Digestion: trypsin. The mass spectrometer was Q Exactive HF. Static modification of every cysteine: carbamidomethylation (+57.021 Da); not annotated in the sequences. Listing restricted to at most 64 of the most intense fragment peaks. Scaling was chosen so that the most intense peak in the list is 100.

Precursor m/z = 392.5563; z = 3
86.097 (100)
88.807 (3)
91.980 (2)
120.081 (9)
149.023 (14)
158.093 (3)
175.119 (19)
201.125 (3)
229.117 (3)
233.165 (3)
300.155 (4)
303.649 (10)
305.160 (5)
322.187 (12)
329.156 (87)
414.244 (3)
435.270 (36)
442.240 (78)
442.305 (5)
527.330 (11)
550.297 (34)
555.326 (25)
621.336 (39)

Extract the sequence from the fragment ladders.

The 3+ precursor at m/z 392.5563 corresponds to a neutral mass of 1174.647 Da.

y ladder as read from the C-terminus, with water plus a proton (19.018) as the base:
y1 175.119: +156.101 = R
y2 322.187: +147.068 = F
y3 435.270: +113.083 = L/I
y4 550.297: +115.027 = D
y5 621.336: +71.039 = A
The gap from the last y ion to the whole peptide (MH+) is 554.32, which corresponds to an unresolved gap

b series from the N-terminal end, starting value H+ (1.007):
b? 329.156: +328.149 = an unresolved gap
b? 442.240: +113.084 = L/I
b? 555.326: +113.086 = L/I

The steps fix [328.149]LLADLFR, where a mass stands for residues that they leave open. L is written for L/I.

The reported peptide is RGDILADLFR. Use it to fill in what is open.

328.149: RGD, 328.150 by calculation
The peptide's calculated mass is 1174.646 Da.

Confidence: 0.99
Interpreted peaks: 86.097 immonium L/I, 120.081 immonium F, 158.093 y(1)-NH3, 175.119 y(1), 201.125 internal DI-CO, 229.117 internal DI, 300.155 internal LAD, 305.160 y(2)-NH3, 322.187 y(2), 329.156 b(3), 414.244 a(4), 435.270 y(3), 442.240 b(4), 527.330 a(5), 550.297 y(4), 555.326 b(5), 621.336 y(5)